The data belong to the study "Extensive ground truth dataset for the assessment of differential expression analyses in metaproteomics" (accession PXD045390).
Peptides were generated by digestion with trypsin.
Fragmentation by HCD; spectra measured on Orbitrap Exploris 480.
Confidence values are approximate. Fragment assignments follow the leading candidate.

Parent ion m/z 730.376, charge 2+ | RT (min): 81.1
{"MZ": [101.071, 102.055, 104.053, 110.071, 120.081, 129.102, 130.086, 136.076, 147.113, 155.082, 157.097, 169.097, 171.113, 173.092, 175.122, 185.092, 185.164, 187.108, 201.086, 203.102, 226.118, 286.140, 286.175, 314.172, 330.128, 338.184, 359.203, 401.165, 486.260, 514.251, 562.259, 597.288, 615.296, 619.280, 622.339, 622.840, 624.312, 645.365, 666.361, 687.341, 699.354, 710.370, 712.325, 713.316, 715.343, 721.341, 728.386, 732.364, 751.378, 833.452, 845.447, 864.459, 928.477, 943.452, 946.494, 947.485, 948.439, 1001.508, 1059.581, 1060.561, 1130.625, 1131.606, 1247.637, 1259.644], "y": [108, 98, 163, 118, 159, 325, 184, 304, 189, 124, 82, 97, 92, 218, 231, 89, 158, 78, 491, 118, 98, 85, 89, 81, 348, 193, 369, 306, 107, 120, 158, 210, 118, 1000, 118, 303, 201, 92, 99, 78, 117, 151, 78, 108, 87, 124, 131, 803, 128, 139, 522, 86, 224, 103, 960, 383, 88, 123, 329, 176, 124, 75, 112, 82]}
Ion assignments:
175.122  y1
562.259  y5
619.280  y6
732.364  y7
845.447  y8
946.494  y9
1059.581  y10
1130.625  y11
1259.644  y12
201.086  b2
330.128  b3
401.165  b4
514.251  b5
615.296  b6
728.386  b7
715.343  y7-NH3
928.477  y9-H2O
597.288  b6-H2O
710.370  b7-H2O
173.092  a2
486.260  a5
171.113  LG internal
286.175  ALT internal
314.172  EAL internal
102.055  immonium E
First choice: AEEALTLLGNSGER (very strong)
Cleavages seen: 9 of 13; Neutral mass: 1458.737 Da